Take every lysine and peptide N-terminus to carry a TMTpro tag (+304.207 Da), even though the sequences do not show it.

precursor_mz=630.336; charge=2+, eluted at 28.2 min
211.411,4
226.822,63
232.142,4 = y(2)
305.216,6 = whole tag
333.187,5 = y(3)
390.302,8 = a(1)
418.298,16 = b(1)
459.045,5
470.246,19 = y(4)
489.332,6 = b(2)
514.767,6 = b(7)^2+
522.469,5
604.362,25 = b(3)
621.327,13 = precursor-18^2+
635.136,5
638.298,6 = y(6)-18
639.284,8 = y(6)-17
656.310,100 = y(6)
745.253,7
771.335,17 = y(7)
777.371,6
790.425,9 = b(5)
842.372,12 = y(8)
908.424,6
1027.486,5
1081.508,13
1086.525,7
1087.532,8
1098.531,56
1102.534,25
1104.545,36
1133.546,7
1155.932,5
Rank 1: IAN[Deamidated]GEHTGR (prob. 99%)
Molecular formula: C46[13C]7H87N15[15N]2O18 | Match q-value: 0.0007 | Neutral mass: 1258.657 Da | Residues whose order the peaks leave open: G4-E5, G8-R9

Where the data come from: Cleaved with trypsin. The measurements were made on Orbitrap Fusion Lumos.